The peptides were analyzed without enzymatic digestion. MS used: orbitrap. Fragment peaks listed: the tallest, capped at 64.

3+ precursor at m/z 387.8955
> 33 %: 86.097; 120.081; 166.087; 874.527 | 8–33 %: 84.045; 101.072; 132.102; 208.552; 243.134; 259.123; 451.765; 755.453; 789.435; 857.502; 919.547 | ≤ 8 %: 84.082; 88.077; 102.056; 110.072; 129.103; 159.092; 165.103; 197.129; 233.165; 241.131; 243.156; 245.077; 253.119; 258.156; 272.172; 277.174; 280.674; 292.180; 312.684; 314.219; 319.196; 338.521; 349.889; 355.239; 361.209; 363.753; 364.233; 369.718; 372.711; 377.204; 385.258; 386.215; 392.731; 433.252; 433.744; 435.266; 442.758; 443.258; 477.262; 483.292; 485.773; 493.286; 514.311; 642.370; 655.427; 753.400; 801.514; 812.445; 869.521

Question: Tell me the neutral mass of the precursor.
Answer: A neutral mass of 1160.665 Da follows from (m/z − 1.00728) × 3.

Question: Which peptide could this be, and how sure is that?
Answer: TRQKQLFQL
Estimated probability: 0.99

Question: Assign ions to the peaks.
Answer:
84.045 → imm(Q-NH3)
84.082 → imm(K-NH3)
86.097 → imm(L/I)
101.072 → imm(Q)
120.081 → imm(F)
132.102 → y1
241.131 → b2-NH3
243.134 → y2-NH3
258.156 → b2
312.684 → b5-H2O++
369.718 → b6-NH3++
386.215 → b3
442.758 → b7-H2O++
451.765 → b7++
514.311 → b4
642.370 → b5
755.453 → b6

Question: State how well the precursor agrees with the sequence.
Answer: By calculation the m/z is 387.8961, which means an error of -1.7 ppm.

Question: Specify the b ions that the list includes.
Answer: b2, b3, b4, b5, b6 and b7.

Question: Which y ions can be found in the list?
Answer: y1.

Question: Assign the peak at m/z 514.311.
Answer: m/z 514.311: b4, the first 4 residues (TRQK), charge 1+.